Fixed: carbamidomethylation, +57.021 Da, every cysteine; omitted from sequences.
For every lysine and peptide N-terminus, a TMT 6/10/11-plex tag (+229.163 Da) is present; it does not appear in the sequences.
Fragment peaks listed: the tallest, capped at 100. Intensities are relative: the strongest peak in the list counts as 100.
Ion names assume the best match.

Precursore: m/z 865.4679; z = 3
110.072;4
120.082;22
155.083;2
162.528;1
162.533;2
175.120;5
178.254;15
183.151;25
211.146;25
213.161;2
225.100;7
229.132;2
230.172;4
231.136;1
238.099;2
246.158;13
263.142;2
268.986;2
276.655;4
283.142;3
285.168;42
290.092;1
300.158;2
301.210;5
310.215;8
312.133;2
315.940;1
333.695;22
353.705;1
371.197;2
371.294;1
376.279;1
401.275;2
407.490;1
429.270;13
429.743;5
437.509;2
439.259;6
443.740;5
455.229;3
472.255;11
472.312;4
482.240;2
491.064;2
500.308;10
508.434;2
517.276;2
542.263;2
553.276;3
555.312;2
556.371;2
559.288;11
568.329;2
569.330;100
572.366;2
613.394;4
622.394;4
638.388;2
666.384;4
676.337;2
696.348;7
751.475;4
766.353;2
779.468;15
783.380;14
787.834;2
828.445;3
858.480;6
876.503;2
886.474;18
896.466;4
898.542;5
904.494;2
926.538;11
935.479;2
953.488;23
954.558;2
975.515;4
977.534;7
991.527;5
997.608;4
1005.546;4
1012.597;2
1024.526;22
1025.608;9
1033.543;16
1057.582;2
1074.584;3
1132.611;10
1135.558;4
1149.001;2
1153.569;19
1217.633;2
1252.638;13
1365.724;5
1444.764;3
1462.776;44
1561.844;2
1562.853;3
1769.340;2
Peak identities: y1 175.120; y2 246.158; y4 472.255; y5 559.288; y6 696.348; y7 783.380; y8 896.466; y9 953.488; y10 1024.526; y11 1153.569; y12 1252.638; y13 1365.724; y14 1462.776; y15 1561.844; b1 301.210; b2 429.270; b3 500.308; b6 886.474; b7 1033.543; b8 1132.611; y2-NH3 229.132; y4-NH3 455.229; y5-NH3 542.263; y7-NH3 766.353; y9-H2O 935.479; y11-H2O 1135.558; y14-H2O 1444.764; a2 401.275; a3 472.312; a6 858.480; a7 1005.546; internal PL-CO 183.151; internal PL 211.146; internal LV 213.161; internal SH 225.100; internal VEA 300.158; internal VPL 310.215; internal SHS 312.133; internal EAGL 371.197; internal PLVE 439.259; imm H 110.072; imm F 120.082; whole tag 230.172; y15 isotope 1562.853
Call: AQACP(ox)LFVPLVEAGLSHSPEAR
Confidence: 0.75
Observed mass: 2593.382 Da

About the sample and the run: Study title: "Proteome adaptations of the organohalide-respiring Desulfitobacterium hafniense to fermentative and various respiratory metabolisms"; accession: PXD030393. This one is from Desulfitobacterium hafniense DCB-2. Experimental condition: strain: DCB-2; material: cells; extract: OFF-Gel peptide fraction; fraction: 05. Digestion enzyme: trypsin. Measured on Orbitrap Fusion Lumos (HCD).